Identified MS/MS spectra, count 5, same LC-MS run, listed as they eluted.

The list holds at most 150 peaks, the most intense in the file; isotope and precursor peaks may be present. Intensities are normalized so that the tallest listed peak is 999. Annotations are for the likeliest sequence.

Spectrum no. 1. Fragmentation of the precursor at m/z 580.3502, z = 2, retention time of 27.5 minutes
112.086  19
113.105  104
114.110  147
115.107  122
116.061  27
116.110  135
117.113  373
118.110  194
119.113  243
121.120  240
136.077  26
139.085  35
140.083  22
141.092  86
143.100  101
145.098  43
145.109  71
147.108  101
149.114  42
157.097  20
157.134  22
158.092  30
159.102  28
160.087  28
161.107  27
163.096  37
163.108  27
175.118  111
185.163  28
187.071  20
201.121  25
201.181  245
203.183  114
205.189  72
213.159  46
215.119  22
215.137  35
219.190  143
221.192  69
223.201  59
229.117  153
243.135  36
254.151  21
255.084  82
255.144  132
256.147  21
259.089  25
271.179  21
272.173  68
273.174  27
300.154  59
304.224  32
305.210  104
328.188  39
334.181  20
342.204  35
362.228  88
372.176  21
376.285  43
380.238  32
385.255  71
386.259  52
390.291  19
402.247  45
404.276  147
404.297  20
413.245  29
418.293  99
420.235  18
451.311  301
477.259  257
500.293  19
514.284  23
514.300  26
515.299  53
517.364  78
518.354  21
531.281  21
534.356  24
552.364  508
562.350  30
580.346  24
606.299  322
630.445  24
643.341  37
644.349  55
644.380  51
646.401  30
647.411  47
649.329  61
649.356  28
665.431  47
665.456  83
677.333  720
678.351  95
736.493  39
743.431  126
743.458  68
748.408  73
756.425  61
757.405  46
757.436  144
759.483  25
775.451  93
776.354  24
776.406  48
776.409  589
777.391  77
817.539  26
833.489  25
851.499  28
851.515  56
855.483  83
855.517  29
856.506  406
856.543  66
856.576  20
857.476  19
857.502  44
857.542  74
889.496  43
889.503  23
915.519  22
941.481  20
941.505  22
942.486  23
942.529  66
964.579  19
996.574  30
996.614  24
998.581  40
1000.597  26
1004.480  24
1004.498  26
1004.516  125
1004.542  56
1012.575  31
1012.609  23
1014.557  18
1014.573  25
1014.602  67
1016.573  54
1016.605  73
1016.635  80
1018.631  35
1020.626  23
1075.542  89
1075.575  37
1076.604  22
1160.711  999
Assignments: 175.118 is y1 +R | 272.173 is y2 +P | 385.255 is y3 +I | 514.300 is y4 +E | 643.341 is y5 +E | 756.425 is y6 +L | 404.276 is b1 +[iTRAQ8plex]-V | 517.364 is b2 +L | 646.401 is b3 +E | 775.451 is b4 +E | 158.092 is y1-17 | 255.144 is y2-17 | 757.436 is b4-18 | 376.285 is a1 | 112.086 is immonium R-17 | 305.210 is intact tag | 113.105 is tag reporter | 114.110 is tag reporter | 115.107 is tag reporter | 116.110 is tag reporter | 117.113 is tag reporter | 118.110 is tag reporter | 119.113 is tag reporter | 121.120 is tag reporter | 256.147 is y2-17 isotope | 273.174 is y2 isotope
Sequences that fit: {"[iTRAQ8plex]-VLEEIPR": "fairly high"}
Mods: an iTRAQ 8-plex tag on the N-terminus
Protein's organism: Thermococcus eurythermalis

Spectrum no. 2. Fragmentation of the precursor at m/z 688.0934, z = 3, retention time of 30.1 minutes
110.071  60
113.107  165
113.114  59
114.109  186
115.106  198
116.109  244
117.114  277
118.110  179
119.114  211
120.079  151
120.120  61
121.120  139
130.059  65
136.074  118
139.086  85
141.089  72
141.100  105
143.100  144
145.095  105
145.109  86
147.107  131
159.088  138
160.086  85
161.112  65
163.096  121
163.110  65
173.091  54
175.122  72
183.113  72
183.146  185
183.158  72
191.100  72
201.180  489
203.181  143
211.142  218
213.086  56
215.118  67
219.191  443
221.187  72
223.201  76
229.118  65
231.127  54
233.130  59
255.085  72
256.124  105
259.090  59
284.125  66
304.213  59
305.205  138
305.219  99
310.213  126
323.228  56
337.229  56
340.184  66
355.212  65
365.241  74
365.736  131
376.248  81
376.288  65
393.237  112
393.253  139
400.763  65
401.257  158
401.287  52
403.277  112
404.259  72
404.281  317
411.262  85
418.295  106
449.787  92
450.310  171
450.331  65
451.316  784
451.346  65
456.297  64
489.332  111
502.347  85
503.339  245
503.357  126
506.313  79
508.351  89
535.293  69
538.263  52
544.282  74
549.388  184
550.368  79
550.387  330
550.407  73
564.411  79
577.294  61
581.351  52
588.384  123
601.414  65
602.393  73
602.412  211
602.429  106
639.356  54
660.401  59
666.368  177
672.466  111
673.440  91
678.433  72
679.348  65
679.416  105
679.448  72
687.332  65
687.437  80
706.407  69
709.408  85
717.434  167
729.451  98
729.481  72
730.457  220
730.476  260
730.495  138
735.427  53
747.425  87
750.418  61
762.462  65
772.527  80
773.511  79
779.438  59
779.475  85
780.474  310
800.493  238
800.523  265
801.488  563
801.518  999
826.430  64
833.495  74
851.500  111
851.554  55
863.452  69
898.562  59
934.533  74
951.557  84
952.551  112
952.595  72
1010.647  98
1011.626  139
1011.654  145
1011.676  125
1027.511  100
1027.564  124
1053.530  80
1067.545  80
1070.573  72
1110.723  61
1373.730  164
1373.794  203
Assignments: 451.316 is y1 +K[iTRAQ8plex] | 550.387 is y2 +V | 679.416 is y3 +E | 780.474 is y4 +T | 851.500 is y5 +A | 952.551 is y6 +T | 404.281 is b1 +[iTRAQ8plex]-V | 503.357 is b2 +V | 602.412 is b3 +V | 730.476 is b5 +AG | 801.518 is b6 +A | 898.562 is b7 +P | 1011.654 is b8 +L | 1110.723 is b9 +V | 762.462 is y4-18 | 833.495 is y5-18 | 934.533 is y6-18 | 376.288 is a1 | 310.213 is int(PLV) | 411.262 is int(PLVT) | 113.107 is tag reporter | 113.114 is tag reporter | 114.109 is tag reporter | 115.106 is tag reporter | 116.109 is tag reporter | 117.114 is tag reporter | 118.110 is tag reporter | 119.114 is tag reporter | 120.120 is tag reporter | 121.120 is tag reporter
Sequences that fit: {"[iTRAQ8plex]-VVVAGAPLVTATEVK[iTRAQ8plex]": "high"}
Mods: an iTRAQ 8-plex tag on the N-terminus and an iTRAQ 8-plex tag on K15
Protein's organism: Thermococcus eurythermalis

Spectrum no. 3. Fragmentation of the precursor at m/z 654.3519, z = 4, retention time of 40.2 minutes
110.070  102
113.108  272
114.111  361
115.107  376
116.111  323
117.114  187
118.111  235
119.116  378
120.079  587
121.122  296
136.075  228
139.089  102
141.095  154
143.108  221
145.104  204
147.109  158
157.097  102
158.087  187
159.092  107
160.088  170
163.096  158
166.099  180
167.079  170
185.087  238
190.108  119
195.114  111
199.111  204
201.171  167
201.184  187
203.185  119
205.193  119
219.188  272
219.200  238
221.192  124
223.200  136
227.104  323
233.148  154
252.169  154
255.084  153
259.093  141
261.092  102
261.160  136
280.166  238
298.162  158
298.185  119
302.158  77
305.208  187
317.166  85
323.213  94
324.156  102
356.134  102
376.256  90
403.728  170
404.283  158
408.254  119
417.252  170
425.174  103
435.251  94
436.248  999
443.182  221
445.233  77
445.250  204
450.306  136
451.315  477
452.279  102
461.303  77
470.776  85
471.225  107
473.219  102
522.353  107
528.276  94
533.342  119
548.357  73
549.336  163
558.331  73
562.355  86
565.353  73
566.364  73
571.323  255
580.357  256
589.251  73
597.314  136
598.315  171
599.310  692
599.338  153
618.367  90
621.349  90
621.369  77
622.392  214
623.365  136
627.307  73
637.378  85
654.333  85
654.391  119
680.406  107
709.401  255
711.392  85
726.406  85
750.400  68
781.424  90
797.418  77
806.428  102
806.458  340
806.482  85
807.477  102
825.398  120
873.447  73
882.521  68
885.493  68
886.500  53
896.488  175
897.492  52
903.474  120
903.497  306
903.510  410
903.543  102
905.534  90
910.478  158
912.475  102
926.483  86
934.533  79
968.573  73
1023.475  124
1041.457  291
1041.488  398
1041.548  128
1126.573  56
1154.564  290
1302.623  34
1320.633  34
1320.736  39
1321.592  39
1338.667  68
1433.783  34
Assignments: 451.315 is y1 +K[iTRAQ8plex] | 580.357 is y2 +E | 709.401 is y3 +E | 806.458 is y4 +P | 403.728 is y4^2+ | 903.510 is y5 +P | 436.248 is b1 +[iTRAQ8plex]-M | 599.310 is b2 +Y | 825.398 is b4 +PE | 1041.488 is b6 +TD | 1154.564 is b7 +I | 1338.667 is b9 +PS | 562.355 is y2-18 | 885.493 is y5-18 | 1023.475 is b6-18 | 1320.633 is b9-18 | 408.254 is a1 | 571.323 is a2 | 1126.573 is a7 | 324.156 is int(PPE) | 136.075 is immonium Y | 113.108 is tag reporter | 114.111 is tag reporter | 115.107 is tag reporter | 116.111 is tag reporter | 117.114 is tag reporter | 118.111 is tag reporter | 119.116 is tag reporter | 121.122 is tag reporter | 886.500 is y5-18 isotope
Sequences that fit: {"[iTRAQ8plex]-MYPETDIPSIFIPPEEK[iTRAQ8plex]": "high"}
Mods: an iTRAQ 8-plex tag on the N-terminus and an iTRAQ 8-plex tag on K17
Protein's organism: Thermococcus eurythermalis

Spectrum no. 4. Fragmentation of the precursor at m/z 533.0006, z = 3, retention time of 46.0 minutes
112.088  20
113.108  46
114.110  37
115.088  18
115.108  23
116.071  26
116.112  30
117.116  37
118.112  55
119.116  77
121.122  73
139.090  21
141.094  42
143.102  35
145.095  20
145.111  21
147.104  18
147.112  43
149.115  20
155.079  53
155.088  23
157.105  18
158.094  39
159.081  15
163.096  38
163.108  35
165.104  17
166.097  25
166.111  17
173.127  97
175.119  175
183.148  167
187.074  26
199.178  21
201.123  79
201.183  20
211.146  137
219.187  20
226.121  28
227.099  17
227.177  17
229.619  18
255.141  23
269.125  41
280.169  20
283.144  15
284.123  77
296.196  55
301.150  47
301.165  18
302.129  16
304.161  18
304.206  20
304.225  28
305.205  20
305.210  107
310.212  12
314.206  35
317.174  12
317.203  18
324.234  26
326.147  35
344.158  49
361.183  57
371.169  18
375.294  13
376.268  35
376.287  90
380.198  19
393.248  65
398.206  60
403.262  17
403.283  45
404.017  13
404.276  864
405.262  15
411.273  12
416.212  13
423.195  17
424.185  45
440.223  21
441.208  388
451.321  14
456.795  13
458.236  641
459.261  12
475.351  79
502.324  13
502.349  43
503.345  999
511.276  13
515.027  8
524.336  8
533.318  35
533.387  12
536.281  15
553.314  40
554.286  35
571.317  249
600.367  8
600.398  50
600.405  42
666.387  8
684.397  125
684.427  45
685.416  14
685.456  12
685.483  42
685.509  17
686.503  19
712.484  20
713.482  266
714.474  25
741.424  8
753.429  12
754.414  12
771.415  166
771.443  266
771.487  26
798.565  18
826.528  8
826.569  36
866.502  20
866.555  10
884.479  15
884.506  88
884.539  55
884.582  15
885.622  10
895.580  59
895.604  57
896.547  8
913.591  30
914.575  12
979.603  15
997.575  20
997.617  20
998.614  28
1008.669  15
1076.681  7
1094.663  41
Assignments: 175.119 is y1 +R | 304.161 is y2 +E | 361.183 is y3 +G | 458.236 is y4 +P | 229.619 is y4^2+ | 571.317 is y5 +L | 684.397 is y6 +L | 771.443 is y7 +S | 884.506 is y8 +L | 997.617 is y9 +L | 1094.663 is y10 +P | 404.276 is b1 +[iTRAQ8plex]-V | 503.345 is b2 +V | 600.405 is b3 +P | 713.482 is b4 +L | 826.569 is b5 +L | 913.591 is b6 +S | 158.094 is y1-17 | 344.158 is y3-17 | 440.223 is y4-18 | 441.208 is y4-17 | 553.314 is y5-18 | 554.286 is y5-17 | 666.387 is y6-18 | 753.429 is y7-18 | 754.414 is y7-17 | 866.502 is y8-18 | 979.603 is y9-18 | 895.580 is b6-18 | 1008.669 is b7-18 | 376.287 is a1 | 475.351 is a2 | 155.079 is int(PG) | 173.127 is int(LS-28) | 183.148 is int(PL-28) | 201.123 is int(LS) | 211.146 is int(PL) | 227.177 is int(LL) | 284.123 is int(PGE) | 296.196 is int(LLS-18) | 310.212 is int(VPL) | 314.206 is int(LLS) | 112.088 is immonium R-17 | 305.210 is intact tag | 113.108 is tag reporter | 114.110 is tag reporter | 115.108 is tag reporter | 116.112 is tag reporter | 117.116 is tag reporter | 118.112 is tag reporter | 119.116 is tag reporter | 121.122 is tag reporter
Sequences that fit: {"[iTRAQ8plex]-VVPLLSLLPGER": "high"}
Mods: an iTRAQ 8-plex tag on the N-terminus
Protein's organism: Thermococcus eurythermalis

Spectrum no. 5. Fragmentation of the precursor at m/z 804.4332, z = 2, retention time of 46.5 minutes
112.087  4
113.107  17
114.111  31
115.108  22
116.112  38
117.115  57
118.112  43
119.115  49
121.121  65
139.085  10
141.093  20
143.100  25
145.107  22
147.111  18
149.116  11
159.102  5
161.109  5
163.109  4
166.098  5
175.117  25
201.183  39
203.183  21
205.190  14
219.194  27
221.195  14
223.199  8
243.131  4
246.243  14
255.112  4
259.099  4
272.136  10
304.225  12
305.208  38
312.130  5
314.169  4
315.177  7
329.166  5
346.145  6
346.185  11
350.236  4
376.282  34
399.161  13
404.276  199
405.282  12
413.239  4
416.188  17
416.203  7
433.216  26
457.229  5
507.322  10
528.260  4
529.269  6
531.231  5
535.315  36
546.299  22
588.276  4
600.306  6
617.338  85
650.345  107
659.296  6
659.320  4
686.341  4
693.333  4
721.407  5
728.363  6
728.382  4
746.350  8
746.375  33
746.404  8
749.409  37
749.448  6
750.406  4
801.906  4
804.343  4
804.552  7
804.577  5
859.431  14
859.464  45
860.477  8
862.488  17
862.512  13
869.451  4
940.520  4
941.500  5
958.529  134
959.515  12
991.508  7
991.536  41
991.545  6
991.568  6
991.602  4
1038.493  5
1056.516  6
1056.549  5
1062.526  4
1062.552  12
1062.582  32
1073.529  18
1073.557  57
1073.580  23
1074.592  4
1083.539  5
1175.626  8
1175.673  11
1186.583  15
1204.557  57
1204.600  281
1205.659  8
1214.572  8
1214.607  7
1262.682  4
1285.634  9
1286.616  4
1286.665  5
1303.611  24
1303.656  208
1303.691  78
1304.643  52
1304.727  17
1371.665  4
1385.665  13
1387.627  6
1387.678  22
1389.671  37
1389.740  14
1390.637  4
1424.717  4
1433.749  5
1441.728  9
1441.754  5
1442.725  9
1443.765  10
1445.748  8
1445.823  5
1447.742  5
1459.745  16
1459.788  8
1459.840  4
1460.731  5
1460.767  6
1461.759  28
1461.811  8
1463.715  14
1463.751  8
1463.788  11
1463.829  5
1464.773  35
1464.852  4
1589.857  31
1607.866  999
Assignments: 175.117 is y1 +R | 346.185 is y3 +GN | 433.216 is y4 +S | 546.299 is y5 +I | 617.338 is y6 +A | 746.375 is y7 +E | 859.464 is y8 +L | 958.529 is y9 +V | 1073.557 is y10 +D | 1204.600 is y11 +M | 404.276 is b1 +[iTRAQ8plex]-V | 535.315 is b2 +M | 650.345 is b3 +D | 749.409 is b4 +V | 862.512 is b5 +L | 991.536 is b6 +E | 1062.582 is b7 +A | 1175.673 is b8 +I | 1262.682 is b9 +S | 1433.749 is b11 +GN | 272.136 is y2-17 | 416.188 is y4-17 | 529.269 is y5-17 | 600.306 is y6-17 | 728.363 is y7-18 | 940.520 is y9-18 | 941.500 is y9-17 | 1056.516 is y10-17 | 1186.583 is y11-18 | 376.282 is a1 | 507.322 is a2 | 1607.866 is p | 314.169 is int(LEA) | 346.145 is int(MDV) | 413.239 is int(VLEA) | 457.229 is int(DVLE) | 112.087 is immonium R-17 | 113.107 is tag reporter | 114.111 is tag reporter | 115.108 is tag reporter | 116.112 is tag reporter | 117.115 is tag reporter | 118.112 is tag reporter | 119.115 is tag reporter | 121.121 is tag reporter | 405.282 is b1 isotope | 750.406 is b4 isotope
Sequences that fit: {"[iTRAQ8plex]-VMDVLEAISGNR": "high"}
Mods: an iTRAQ 8-plex tag on the N-terminus
Protein's organism: Thermococcus eurythermalis

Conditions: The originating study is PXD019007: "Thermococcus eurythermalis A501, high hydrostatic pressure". Species sampled: Thermococcus eurythermalis. Sample details: strain: A501; material: cells; medium: Thermococcales rich medium; genome: CP008887-CP008888. Protease used: trypsin. The mass spectrometer used for acquisition was TripleTOF 5600.